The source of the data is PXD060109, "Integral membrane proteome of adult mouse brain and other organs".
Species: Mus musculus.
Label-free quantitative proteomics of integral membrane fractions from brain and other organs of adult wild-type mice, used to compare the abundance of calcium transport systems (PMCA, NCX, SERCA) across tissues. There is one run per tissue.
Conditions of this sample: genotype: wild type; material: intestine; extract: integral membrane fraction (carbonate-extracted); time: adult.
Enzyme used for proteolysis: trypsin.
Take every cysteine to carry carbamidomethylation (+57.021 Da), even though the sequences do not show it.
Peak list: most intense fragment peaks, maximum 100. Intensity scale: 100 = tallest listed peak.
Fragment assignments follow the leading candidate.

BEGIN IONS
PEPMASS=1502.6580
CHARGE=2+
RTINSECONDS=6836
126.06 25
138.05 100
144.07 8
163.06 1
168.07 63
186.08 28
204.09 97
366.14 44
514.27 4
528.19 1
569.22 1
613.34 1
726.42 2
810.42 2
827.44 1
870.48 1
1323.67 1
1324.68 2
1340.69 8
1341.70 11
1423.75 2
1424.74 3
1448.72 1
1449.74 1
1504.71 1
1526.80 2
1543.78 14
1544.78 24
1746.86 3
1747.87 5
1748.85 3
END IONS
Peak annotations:
m/z 514.27: y4
m/z 613.34: y5 +V
m/z 726.42: y6 +L
m/z 870.48: y8 +GS
m/z 827.44: b8
m/z 810.42: b8-NH3
m/z 138.05: oxonium HexNAc fragment
m/z 144.07: oxonium HexNAc fragment
m/z 168.07: oxonium HexNAc-2H2O
m/z 186.08: oxonium HexNAc-H2O
m/z 204.09: oxonium HexNAc
m/z 366.14: oxonium HexHexNAc
m/z 528.19: oxonium Hex2HexNAc
m/z 1340.69: Y0
m/z 1543.78: Y1
m/z 1746.86: Y2
m/z 1341.70: Y0 13C
m/z 1544.78: Y1 13C
Best candidate: GWLN(+1663.61)GSLVGFYK
ID confidence: highly likely
Mods: an N-glycan of composition HexNAc5Hex4 on N4
Elemental formula: C129H198N20O61
Calculated mass: 3003.3006 Da
Precursor mass error: +0.3 ppm
Explained intensity: 90%
From protein: Glutamyl aminopeptidase (Enpep, P16406)
Location: 186-197
Precursor neutral mass: 3003.301 Da
Order taken from the database: G1-N4, G5-S6, G9-K12